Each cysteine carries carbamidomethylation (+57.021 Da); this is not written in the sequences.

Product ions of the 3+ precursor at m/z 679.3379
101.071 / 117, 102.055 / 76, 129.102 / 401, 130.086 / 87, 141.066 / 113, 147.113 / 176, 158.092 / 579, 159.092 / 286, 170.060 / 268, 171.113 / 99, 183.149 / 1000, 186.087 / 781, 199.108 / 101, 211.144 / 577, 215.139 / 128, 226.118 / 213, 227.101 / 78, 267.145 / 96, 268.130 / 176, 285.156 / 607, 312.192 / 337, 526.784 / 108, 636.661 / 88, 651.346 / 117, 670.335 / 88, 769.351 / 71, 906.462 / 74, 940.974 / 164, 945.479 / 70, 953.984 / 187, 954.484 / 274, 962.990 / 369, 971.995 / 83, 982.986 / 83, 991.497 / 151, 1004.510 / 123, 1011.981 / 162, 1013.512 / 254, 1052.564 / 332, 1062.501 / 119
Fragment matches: immonium Q (101.071); immonium E (102.055); y1-H2O (129.102); y1-NH3 (130.086); y1 (147.113); immonium W (159.092); y9²⁺ (526.784); b6 (769.351); y9 (1052.564)
Candidates, best first:
* WPELENSQPTSEKYTVK, probability 60%

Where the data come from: The protease used was trypsin. Tandem mass spectra were obtained on Orbitrap Exploris 480.